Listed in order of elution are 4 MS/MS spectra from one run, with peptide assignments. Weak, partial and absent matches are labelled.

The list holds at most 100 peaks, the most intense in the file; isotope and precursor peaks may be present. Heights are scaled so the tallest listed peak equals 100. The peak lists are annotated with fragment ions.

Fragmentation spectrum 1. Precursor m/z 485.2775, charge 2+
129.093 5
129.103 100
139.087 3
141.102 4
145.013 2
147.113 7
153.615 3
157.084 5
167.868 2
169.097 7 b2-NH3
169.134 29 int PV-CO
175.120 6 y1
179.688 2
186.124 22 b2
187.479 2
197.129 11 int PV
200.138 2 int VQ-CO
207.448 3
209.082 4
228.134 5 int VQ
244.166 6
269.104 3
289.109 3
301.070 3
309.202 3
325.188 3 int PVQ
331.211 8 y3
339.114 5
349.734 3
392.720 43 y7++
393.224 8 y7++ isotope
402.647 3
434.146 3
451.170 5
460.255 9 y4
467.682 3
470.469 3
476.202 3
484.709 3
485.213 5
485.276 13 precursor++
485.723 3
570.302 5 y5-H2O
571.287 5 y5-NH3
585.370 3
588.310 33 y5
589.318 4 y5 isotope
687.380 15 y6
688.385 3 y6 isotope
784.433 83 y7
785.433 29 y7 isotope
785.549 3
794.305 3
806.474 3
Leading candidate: GKPVQEGVR [0.98]
Precursor mass error: +0.1 ppm
Organism: Candidatus Brocadia

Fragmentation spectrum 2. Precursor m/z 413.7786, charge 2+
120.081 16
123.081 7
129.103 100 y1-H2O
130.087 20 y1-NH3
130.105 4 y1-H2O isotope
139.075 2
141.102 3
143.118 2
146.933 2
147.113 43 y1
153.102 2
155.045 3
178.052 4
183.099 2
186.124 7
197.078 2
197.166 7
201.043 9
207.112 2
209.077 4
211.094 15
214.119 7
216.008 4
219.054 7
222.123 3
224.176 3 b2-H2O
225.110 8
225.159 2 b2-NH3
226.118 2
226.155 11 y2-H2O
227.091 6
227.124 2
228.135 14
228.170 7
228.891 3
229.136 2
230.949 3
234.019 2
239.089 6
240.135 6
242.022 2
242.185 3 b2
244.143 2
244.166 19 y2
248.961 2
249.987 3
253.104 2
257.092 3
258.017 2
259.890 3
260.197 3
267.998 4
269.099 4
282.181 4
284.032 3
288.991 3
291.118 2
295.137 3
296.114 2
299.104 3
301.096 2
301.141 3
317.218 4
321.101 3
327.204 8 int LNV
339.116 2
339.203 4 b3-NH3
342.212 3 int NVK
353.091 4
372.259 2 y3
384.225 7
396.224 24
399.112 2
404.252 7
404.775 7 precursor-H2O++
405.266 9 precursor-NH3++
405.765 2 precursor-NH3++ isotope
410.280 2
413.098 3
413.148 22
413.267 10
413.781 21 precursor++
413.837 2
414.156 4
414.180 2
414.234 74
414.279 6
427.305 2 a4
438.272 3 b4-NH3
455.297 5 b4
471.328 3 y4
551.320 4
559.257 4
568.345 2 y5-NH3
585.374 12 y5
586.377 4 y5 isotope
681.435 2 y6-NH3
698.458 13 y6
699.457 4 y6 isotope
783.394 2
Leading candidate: KLNVKPK [0.95]
Precursor mass error: -1.2 ppm
Organism: Candidatus Brocadia

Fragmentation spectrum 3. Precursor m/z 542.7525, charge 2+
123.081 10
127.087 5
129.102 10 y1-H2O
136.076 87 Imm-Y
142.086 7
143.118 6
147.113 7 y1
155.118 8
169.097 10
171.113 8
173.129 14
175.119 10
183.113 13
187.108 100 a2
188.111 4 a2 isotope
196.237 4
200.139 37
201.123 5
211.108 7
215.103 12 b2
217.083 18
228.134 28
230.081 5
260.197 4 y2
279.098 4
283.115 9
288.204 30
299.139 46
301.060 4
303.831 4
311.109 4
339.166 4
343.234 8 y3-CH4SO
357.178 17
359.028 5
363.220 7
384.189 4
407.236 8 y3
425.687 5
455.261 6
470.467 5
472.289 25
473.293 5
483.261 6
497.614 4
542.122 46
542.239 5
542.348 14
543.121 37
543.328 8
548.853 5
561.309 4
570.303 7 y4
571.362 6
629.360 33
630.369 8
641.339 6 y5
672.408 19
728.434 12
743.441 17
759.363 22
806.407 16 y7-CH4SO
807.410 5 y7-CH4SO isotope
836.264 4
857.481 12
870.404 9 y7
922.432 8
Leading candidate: DVDNAYM[Oxidation]IK [0.85]
Precursor mass error: -0.2 ppm
Organism: Homo sapiens

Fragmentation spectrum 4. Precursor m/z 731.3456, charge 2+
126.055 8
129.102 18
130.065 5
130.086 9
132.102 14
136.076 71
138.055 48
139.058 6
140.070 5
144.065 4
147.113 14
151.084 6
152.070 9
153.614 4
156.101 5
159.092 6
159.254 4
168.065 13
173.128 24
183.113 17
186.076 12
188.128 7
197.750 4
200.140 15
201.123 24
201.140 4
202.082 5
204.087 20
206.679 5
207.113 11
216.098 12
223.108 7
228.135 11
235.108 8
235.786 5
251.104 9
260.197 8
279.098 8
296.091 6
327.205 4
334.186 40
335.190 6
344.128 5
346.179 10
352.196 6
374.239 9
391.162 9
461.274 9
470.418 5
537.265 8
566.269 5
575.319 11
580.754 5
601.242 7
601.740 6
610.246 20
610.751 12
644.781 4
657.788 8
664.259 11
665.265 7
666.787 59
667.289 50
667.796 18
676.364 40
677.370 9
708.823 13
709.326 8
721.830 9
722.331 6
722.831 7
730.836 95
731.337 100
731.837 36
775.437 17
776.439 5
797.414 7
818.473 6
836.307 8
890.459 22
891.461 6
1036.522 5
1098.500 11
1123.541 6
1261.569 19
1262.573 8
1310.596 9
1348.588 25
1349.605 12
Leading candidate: not identified

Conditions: The study's record names Candidatus Kuenenia stuttgartensis and Candidatus Brocadia sapporoensis. Conditions of this sample: material: enrichment culture biomass. The proteins were cleaved with trypsin. Instrument and fragmentation method: Q Exactive, HCD.